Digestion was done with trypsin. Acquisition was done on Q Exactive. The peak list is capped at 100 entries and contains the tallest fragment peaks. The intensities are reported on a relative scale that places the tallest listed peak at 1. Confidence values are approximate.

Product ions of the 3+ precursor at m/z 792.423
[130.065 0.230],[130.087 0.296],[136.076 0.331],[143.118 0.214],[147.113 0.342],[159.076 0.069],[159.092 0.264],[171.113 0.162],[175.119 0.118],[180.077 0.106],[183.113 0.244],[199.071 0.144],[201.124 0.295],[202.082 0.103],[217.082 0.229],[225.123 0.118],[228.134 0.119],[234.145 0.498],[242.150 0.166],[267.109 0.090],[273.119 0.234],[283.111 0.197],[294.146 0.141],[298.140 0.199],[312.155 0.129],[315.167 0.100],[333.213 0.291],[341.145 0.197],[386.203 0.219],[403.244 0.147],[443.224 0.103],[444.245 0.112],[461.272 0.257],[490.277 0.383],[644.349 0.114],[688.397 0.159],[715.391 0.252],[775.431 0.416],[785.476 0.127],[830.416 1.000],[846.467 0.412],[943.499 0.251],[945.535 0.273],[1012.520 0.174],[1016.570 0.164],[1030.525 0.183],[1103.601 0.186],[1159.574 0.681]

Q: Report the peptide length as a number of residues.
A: Residue count: 23.

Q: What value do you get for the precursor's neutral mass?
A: 2374.247 Da, from (m/z − 1.00728) × 3.

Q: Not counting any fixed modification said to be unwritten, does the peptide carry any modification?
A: No reportable modification.

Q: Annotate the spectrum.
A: 130.09: y1-NH3 | 143.12: AV-CO internal | 147.11: y1 | 159.08: SA internal | 171.11: AV internal | 183.11: LS-H2O internal | 199.07: SE-H2O internal | 201.12: LS internal | 202.08: SN internal | 217.08: SE internal | 228.13: NL internal | 234.15: y2 | 242.15: LQ internal | 273.12: ASN internal | 315.17: SNL internal | 333.21: y3 | 341.15: PGAD internal | 386.20: ASNL internal | 403.24: b3 | 443.22: SNLQ internal | 444.25: y4-NH3 | 461.27: y4 | 490.28: b4 | 644.35: b6 | 688.40: y6 | 715.39: b7 | 775.43: y7 | 830.42: b8 | 846.47: y8 | 943.50: b9 | 945.54: y9 | 1012.52: b10-H2O | 1016.57: y10 | 1030.53: b10 | 1103.60: y11 | 1159.57: b11

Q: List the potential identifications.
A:
#1 RVFSPGADLSELSAVASNLQVSK (0.99)

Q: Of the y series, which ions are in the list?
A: y1, y2, y3, y4, y6, y7, y8, y9, y10 and y11.

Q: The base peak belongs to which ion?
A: Assignment for m/z 830.416: b8, i.e. the first 8 residues (RVFSPGAD), charge 1+.

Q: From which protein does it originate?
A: Serpin family A member 10 (SERPINA10, A0A5F5Q4D2), residues 391 to 413.

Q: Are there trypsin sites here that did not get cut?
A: 1 in total, after R1.